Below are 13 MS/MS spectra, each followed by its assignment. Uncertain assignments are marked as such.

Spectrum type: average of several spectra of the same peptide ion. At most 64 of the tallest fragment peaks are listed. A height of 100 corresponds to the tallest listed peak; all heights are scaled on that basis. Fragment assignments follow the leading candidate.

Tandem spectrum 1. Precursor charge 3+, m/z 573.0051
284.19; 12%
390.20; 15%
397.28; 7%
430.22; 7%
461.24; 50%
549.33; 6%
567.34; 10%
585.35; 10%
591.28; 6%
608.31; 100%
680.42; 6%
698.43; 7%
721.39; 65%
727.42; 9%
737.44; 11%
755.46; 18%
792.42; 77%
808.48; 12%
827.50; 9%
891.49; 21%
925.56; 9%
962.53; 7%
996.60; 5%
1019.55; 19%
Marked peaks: y5 608.31, y7 792.42, y6 721.39, y4 461.24, y8 891.49, y10 1019.55, b8 755.46, y3 390.20, b3 284.19, b9-H2O 808.48, b8-H2O 737.44, b6 585.35, b10 925.56, b7 698.43, y9 962.53, b4 397.28, b7-H2O 680.42, y5-NH3 591.28, b11 996.60
Likeliest peptide: VALLSTLGAVALFASQR
Estimated probability: 0.99
Close rivals: none found
Modified residues: none; Backbone bonds with an ion: 11 of 16

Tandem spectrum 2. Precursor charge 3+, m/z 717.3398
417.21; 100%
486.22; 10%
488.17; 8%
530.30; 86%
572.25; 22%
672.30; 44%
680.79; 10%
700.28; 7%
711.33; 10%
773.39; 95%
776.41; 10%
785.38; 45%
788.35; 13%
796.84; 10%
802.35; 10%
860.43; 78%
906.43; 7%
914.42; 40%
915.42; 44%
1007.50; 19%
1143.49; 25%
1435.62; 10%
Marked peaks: y4 417.21, y7 773.39, y5 530.30, y8 860.43, b6 785.38, b5 672.30, b7 isotope 915.42, b7 914.42, b9 1143.49, b9^2 572.25, y9 1007.50, b4 486.22, b11-NH3^2 680.79, precursor-H2O^3 711.33
Likeliest peptide: VRDDWIENDFSGWIGANR
Estimated probability: 0.99
Close rivals: none found
Modified residues: none; Backbone bonds with an ion: 9 of 17

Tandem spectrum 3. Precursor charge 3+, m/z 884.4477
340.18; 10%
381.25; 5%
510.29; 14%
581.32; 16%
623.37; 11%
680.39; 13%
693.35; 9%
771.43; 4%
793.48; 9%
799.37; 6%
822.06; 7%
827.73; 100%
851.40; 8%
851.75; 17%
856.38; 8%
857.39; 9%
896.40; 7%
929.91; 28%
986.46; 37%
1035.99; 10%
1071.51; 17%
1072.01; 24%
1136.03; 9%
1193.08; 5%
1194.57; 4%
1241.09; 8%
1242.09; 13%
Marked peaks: y22^3 827.73, y17^2 986.46, y16^2 929.91, y19^2 isotope 1072.01, y19^2 1071.51, y23^3 isotope 851.75, b6 581.32, b5 510.29, b7 680.39, internal PLEAVL 623.37, internal PLE 340.18, y18^2 1035.99, b8 793.48, y20^2 1136.03, y5 693.35, y22^2 1241.09, y23^3 851.40, y15^2 856.38, b4 381.25
Likeliest peptide: VAPLEAVLFDIDGTMAISDPFHHR
Estimated probability: 0.90
Close rivals: none found
Modified residues: none; Backbone bonds with an ion: 9 of 23

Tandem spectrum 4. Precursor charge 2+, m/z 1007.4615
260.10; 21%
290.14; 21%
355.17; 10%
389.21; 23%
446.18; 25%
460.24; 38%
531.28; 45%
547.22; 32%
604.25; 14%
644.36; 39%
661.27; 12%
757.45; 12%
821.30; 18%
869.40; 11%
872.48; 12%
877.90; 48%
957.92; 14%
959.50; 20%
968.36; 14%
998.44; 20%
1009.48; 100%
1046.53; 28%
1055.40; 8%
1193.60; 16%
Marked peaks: y16^2 877.90, y5 531.28, y6 644.36, y4 460.24, b4 547.22, y10 1046.53, b3 446.18, y3 389.21, b2 260.10, y2 290.14, y9 959.50, precursor-H2O^2 998.44, b7 821.30, y11 1193.60, y17^2 957.92, b5 604.25, b8 968.36, y7 757.45, b6 661.27, y8 872.48, b9 1055.40
Likeliest peptide: VC(cam)WTGGC(cam)FSSDILAAVDR
Estimated probability: 0.99
Close rivals: none found
Modified residues: carbamidomethylation on C2 and carbamidomethylation on C7; Backbone bonds with an ion: 16 of 17

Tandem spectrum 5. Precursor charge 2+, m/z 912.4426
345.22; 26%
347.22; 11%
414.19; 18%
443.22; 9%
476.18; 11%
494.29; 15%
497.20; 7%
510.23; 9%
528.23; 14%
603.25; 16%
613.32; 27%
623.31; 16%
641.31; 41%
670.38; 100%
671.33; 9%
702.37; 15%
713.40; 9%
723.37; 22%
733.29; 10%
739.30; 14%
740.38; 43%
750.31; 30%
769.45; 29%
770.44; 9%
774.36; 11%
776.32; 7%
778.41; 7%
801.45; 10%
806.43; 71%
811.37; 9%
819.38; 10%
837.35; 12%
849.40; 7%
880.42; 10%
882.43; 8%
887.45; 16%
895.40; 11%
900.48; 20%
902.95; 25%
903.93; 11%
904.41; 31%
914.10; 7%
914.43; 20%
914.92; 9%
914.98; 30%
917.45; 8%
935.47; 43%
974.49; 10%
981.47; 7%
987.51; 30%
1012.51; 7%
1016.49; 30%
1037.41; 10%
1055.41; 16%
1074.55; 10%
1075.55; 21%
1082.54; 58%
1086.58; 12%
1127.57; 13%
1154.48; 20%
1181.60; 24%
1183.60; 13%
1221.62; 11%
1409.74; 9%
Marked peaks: y6 670.38, y9 987.51, b6 750.31, y7 769.45, y3 345.22, y8 900.48, b10 1154.48, b5 603.25, b9 1055.41, b7 837.35, y11 1221.62, precursor-NH3^2 903.93, y10 1074.55, b9-H2O 1037.41, y14^2 819.38, b6-NH3 733.29, y7 isotope 770.44
Likeliest peptide: VSC(cam)QQFSSMVPDIIGR
Estimated probability: 0.99
Close rivals: none found
Modified residues: carbamidomethylation on C3; Backbone bonds with an ion: 8 of 15

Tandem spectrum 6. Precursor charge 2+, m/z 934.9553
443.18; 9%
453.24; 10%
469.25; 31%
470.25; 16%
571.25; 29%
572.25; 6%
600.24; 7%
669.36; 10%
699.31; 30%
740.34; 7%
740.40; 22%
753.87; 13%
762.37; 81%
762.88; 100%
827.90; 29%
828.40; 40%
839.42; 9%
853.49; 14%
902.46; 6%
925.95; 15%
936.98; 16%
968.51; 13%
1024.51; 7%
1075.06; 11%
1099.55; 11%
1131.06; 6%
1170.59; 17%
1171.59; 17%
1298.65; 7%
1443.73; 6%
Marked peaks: y13^2 isotope 762.88, y13^2 762.37, y14^2 isotope 828.40, y3 469.25, b6 699.31, y14^2 827.90, b5 571.25, y6 740.40, y10 isotope 1171.59, y10 1170.59, y3 isotope 470.25, y7 853.49, y13-NH3^2 753.87, y8 968.51, y9 1099.55, y11 1298.65, b5 isotope 572.25
Likeliest peptide: VDMPQQAMDIATVFFR
Estimated probability: 0.99
Close rivals: none found
Modified residues: none; Backbone bonds with an ion: 9 of 15

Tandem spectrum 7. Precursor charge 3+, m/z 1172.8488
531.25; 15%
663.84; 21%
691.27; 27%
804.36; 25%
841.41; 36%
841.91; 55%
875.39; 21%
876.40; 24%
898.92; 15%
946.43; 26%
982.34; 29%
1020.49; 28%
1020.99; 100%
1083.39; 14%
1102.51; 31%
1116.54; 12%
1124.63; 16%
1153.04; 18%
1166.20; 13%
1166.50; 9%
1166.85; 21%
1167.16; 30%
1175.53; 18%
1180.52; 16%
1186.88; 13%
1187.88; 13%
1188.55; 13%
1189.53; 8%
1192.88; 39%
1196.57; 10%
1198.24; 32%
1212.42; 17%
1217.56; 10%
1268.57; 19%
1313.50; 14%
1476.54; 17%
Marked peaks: y20^2 1020.99, y17^2 841.91, y21^2 1102.51, precursor-NH3^3 1167.16, b8 982.34, y6 691.27, y9 946.43, y7 804.36, y8 isotope 876.40, y13^2 663.84, y8 875.39, y22^2 1153.04, b10 1212.42, b12 1476.54, y18^2 898.92, y5 531.25, b9 1083.39, b11 1313.50, y11 1116.54, y23^2 1217.56
Likeliest peptide: YC(cam)DDSNNITETYPFNPN(deam)GSPLGIAALC(cam)SPDGR
Estimated probability: 0.75
Close rivals: YC(cam)DDSNNITETYPFN(deam)PNGSPLGIAALC(cam)SPDGR (0.15)
The doubt is over which residue is modified.

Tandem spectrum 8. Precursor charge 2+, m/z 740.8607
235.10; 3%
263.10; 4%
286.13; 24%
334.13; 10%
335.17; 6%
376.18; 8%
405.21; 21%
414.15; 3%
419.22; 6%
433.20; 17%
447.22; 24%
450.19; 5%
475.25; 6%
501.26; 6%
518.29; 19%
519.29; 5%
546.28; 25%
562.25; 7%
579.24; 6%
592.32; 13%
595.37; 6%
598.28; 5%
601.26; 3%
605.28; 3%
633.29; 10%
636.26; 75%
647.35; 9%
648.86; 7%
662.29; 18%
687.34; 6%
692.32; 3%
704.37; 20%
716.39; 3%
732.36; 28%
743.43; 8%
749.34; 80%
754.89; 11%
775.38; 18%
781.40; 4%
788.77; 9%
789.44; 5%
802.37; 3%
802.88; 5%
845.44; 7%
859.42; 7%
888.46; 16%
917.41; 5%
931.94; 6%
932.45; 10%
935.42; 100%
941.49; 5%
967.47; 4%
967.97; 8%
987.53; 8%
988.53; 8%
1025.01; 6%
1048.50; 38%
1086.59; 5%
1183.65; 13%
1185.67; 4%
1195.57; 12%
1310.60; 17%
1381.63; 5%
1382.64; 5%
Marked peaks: y8 935.42, y7 749.34, y6 636.26, y9 1048.50, b6 732.36, b5 546.28, b3 286.13, internal ADFL 447.22, a4 405.21, a6 704.37, a5 518.29, b4 433.20, y11 1310.60, y10 1195.57, internal ADF 334.13, internal DFL 376.18, internal DFLW 562.25, b7 845.44, y5 579.24, y3 335.17, y12 isotope 1382.64, a5 isotope 519.29, y8-H2O 917.41, y4 450.19, y12 1381.63, y10^2 598.28, internal DF 263.10, internal DF-CO 235.10
Likeliest peptide: VADFLWIGEDGMK
Estimated probability: 0.99
Close rivals: none found
Modified residues: none; Backbone bonds with an ion: 10 of 12

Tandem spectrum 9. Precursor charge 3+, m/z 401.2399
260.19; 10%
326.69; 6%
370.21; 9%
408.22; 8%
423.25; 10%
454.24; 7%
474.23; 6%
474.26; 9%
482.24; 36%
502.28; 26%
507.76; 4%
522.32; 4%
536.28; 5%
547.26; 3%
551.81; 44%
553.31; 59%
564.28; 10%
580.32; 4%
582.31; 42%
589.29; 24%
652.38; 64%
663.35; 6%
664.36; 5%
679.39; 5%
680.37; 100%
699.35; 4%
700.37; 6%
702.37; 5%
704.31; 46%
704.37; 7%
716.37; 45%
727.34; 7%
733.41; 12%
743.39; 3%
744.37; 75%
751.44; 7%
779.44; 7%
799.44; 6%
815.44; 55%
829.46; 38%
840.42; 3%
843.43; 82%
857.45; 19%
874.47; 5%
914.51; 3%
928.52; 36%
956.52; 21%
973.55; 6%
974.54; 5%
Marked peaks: b6 680.37, a6 652.38, y9^2 551.81, internal NRPN 482.24, y8^2 502.28, y6 733.41, y3 423.25, y2 260.19, internal VNR 370.21, b7 779.44, a7 751.44, b6-NH3 663.35, internal PNVY 474.23, y4 522.32
Likeliest peptide: VVNRPNVYIK
Estimated probability: 0.99
Close rivals: none found
Modified residues: none; Backbone bonds with an ion: 6 of 9

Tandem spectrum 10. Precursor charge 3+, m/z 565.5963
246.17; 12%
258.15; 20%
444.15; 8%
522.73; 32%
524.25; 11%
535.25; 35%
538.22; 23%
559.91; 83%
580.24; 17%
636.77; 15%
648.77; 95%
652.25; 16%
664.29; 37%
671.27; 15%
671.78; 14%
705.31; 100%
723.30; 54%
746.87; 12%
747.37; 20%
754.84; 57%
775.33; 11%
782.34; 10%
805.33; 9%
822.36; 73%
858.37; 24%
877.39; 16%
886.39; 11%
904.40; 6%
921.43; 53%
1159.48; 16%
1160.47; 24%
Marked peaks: y11^2 705.31, y10^2 648.77, precursor-NH3^3 559.91, y12^2 754.84, y5 664.29, y4 535.25, y8^2 522.73, y7 858.37, a2 258.15, y9^2 580.24, y9 1159.48
Likeliest peptide: WVLHDWGHEEC(cam)VK
Estimated probability: 0.99
Close rivals: none found
Modified residues: carbamidomethylation on C11; Backbone bonds with an ion: 8 of 12

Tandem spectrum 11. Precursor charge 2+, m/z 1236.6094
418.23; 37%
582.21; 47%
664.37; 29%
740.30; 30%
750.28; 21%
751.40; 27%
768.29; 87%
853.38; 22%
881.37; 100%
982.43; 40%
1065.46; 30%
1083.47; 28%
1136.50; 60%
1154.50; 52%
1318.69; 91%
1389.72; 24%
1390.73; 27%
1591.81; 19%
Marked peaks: b7 881.37, y12 1318.69, b6 768.29, b10-H2O 1136.50, b10 1154.50, b5 582.21, b8 982.43, y4 418.23, b9-H2O 1065.46, a6 740.30, y6 664.37, b9 1083.47, y7 751.40, y13 isotope 1390.73, y13 1389.72, a7 853.38, b6-H2O 750.28, y15 1591.81
Likeliest peptide: YTDAMWITTAPIEDISFVAATR
Estimated probability: 0.90
Close rivals: none found
Modified residues: none; Backbone bonds with an ion: 9 of 21

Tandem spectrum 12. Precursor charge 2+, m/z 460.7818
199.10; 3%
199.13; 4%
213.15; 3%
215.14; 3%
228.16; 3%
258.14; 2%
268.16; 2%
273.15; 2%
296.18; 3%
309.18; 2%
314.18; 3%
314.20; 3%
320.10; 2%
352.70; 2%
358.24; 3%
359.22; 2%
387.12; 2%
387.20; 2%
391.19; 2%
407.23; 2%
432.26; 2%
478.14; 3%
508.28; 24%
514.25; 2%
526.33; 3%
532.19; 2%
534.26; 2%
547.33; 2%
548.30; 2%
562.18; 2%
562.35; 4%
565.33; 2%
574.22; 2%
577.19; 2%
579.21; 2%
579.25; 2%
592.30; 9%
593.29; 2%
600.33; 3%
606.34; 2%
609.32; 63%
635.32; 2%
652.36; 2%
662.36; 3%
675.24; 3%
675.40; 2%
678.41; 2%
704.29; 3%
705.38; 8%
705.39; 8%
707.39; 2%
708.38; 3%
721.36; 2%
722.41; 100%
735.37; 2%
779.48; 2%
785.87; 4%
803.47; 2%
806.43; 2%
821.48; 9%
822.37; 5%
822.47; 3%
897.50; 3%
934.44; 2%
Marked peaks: y6 722.41, y5 609.32, y4 508.28, y7 821.48, y5-NH3 592.30, y6-NH3 705.39, internal IT 215.14, y7 isotope 822.47, y7-H2O 803.47, y6-H2O^2 352.70
Likeliest peptide: VVITGIYR
Estimated probability: 0.98
Close rivals: none found
Modified residues: none; Backbone bonds with an ion: 4 of 7

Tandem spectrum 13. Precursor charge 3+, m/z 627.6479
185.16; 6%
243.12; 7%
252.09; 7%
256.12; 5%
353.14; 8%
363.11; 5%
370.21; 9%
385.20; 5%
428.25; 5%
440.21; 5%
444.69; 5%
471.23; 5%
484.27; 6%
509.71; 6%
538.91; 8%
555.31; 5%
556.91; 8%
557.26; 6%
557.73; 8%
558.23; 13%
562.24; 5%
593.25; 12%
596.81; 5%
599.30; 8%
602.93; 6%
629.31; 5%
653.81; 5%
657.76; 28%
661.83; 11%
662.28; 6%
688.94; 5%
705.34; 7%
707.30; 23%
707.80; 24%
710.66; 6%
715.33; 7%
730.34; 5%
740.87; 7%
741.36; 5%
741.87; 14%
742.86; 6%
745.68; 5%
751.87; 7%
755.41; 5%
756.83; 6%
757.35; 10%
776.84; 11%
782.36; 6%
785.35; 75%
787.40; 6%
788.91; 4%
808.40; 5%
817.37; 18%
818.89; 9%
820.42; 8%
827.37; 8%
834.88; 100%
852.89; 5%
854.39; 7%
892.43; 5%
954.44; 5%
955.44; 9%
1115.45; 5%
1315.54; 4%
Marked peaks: y15^2 834.88, y14^2 785.35, y11^2 657.76, y12^2 isotope 707.80, y12^2 707.30, y7 817.37, y10^2 593.25, y14-NH3^2 776.84, y5 599.30, y9^2 557.73, y13^2 756.83, a2 185.16, y6 730.34, internal GVVE 385.20
Likeliest peptide: VIVGVVEAC(cam)HSMGVMHR
Estimated probability: 0.99
Close rivals: none found
Modified residues: carbamidomethylation on C9; Backbone bonds with an ion: 10 of 16

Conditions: Organism(s): Zea mays. MS2 fragmentation method: CID.